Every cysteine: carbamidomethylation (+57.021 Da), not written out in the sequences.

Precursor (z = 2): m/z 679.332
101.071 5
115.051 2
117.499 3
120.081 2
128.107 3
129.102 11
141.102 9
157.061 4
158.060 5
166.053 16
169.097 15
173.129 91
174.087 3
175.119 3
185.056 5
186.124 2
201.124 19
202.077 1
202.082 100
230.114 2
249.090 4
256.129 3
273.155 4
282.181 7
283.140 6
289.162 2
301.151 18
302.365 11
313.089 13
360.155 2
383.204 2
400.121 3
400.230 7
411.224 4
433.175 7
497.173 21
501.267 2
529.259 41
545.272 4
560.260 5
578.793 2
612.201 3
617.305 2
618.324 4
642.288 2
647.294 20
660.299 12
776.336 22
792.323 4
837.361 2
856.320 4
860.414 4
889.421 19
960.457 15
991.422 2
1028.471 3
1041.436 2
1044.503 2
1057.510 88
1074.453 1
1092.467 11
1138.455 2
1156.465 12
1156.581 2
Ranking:
  SNVPALESCPQR (almost certain)
Chemical formula: C55H92N18O20S
Calculated mass: 1356.6456 Da
Bonds covered: 9 of 11
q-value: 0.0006
Protein's organism: Legionella pneumophila
Neutral mass: 1356.649 Da
Peaks accounted for:
101.071 5 imm Q
115.051 2 ?
117.499 3 ?
120.081 2 ?
128.107 3 ?
129.102 11 ?
141.102 9 internal-PA-CO
157.061 4 ?
158.060 5 ?
166.053 16 ?
169.097 15 internal-PA
173.129 91 ?
174.087 3 a2+
175.119 3 y1+
185.056 5 b2-NH3+
186.124 2 ?
201.124 19 ?
202.077 1 ?
202.082 100 b2+
230.114 2 ?
249.090 4 ?
256.129 3 ?
273.155 4 a3+
282.181 7 internal-PAL
283.140 6 b3-H2O+
289.162 2 ?
301.151 18 b3+
302.365 11 ?
313.089 13 ?
360.155 2 ?
383.204 2 y3-NH3+
400.121 3 ?
400.230 7 y3+
411.224 4 internal-PALE
433.175 7 ?
497.173 21 ?
501.267 2 ?
529.259 41 y9++
545.272 4 ?
560.260 5 y4+
578.793 2 y10++
612.201 3 ?
617.305 2 ?
618.324 4 ?
642.288 2 ?
647.294 20 y5+
660.299 12 ?
776.336 22 y6+
792.323 4 ?
837.361 2 ?
856.320 4 ?
860.414 4 ?
889.421 19 y7+
960.457 15 y8+
991.422 2 ?
1028.471 3 ?
1041.436 2 ?
1044.503 2 ?
1057.510 88 y9+
1074.453 1 ?
1092.467 11 ?
1138.455 2 ?
1156.465 12 ?
1156.581 2 y10+

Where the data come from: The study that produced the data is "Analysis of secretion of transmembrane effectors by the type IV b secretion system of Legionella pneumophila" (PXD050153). Source organism: Legionella pneumophila. For digestion, trypsin was used. These are HCD spectra acquired on Q Exactive.